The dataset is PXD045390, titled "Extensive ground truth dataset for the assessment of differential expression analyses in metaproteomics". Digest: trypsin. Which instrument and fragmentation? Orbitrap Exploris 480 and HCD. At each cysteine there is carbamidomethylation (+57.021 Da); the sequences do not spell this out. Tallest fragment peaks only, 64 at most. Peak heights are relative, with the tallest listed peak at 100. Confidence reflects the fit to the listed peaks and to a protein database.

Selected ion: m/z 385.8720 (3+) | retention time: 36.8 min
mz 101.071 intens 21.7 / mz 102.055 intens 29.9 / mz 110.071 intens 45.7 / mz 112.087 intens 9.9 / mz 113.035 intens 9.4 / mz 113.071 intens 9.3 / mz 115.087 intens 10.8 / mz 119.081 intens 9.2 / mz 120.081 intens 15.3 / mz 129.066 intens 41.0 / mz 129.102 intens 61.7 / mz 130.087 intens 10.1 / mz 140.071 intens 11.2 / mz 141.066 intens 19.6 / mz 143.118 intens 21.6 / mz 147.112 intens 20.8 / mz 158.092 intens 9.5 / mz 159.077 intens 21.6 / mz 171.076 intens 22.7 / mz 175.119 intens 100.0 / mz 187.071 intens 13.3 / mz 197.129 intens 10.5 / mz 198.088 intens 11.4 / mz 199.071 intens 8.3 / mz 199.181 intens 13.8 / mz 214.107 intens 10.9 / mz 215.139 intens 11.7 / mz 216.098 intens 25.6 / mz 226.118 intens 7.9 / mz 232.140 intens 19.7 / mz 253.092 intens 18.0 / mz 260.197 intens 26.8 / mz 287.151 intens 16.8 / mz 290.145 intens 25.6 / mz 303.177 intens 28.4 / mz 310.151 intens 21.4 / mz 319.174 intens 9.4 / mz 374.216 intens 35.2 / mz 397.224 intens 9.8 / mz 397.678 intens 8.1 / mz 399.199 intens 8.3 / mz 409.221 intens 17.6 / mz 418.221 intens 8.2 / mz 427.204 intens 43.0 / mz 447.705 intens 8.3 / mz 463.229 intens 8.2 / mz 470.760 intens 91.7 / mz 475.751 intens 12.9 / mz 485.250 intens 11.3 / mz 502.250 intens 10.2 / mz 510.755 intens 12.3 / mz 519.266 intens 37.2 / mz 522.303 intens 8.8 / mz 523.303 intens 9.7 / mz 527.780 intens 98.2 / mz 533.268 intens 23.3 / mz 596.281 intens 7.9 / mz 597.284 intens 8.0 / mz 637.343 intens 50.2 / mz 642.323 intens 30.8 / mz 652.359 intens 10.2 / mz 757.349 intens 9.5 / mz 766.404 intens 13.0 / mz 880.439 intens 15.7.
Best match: TNFRPLHDR
Certainty: almost certain
Competing matches: none close
Mods: none | Intensity explained: 46% | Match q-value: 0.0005 | Protein match: Co-chaperonin GroES (groES, B5ZRD7) | Location: 4-12 | Species: Rhizobium leguminosarum | Cleavage: one end was not made by the enzyme | Stretches of unproven order: P5-L6
Fragment assignments: 175.12 is y1+ | 290.15 is y2+ | 427.20 is y3+ | 214.11 is y3++ | 637.34 is y5+ | 319.17 is y5++ | 397.22 is y6++ | 470.76 is y7++ | 527.78 is y8++ | 216.10 is b2+ | 519.27 is b4+ | 158.09 is y1-NH3+ | 198.09 is b2-H2O+ | 199.07 is b2-NH3+ | 253.09 is int(HD) | 418.22 is int(NFR) | 463.23 is int(PLHD) | 110.07 is imm(H) | 112.09 is imm(R-NH3) | 120.08 is imm(F)